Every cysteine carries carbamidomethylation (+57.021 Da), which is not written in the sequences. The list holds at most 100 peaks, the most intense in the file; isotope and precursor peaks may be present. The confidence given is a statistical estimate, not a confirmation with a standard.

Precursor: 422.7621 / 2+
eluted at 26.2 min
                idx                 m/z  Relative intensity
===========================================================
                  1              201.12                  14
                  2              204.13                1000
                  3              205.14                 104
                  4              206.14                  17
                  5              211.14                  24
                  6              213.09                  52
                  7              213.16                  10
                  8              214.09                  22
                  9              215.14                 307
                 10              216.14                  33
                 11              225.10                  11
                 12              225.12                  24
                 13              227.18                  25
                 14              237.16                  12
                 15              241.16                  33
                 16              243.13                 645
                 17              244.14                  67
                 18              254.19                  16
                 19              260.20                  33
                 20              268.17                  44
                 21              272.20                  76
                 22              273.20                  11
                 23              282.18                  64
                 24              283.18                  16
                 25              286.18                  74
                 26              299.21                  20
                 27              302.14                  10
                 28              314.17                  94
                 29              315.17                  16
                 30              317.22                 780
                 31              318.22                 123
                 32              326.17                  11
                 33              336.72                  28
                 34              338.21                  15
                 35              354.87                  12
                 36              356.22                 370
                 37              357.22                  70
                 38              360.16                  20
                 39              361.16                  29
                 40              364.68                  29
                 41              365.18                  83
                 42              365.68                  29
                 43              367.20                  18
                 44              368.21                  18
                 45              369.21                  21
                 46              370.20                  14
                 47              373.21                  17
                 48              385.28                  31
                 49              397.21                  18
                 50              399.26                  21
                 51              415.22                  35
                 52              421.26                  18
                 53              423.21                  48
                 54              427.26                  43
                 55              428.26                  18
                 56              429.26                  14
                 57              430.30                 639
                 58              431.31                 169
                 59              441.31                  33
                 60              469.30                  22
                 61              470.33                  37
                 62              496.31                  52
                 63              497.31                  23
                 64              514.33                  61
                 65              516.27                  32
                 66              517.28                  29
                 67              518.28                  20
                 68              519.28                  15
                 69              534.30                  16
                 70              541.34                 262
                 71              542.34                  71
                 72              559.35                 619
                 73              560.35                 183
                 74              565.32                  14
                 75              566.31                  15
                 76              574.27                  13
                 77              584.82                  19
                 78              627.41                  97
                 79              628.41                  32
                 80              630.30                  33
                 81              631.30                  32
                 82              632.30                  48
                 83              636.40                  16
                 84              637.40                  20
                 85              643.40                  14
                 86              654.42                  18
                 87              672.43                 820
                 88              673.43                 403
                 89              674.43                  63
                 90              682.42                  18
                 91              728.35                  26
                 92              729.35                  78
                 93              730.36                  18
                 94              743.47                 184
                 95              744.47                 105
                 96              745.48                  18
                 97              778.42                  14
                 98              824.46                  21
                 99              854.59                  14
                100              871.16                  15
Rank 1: unknown
Measured neutral mass: 843.510 Da

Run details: The sample comes from Galleria mellonella. The sample: material: saliva; time: larva; medium: beeswax. Peptides were produced with trypsin as the protease. Run on Q Exactive HF.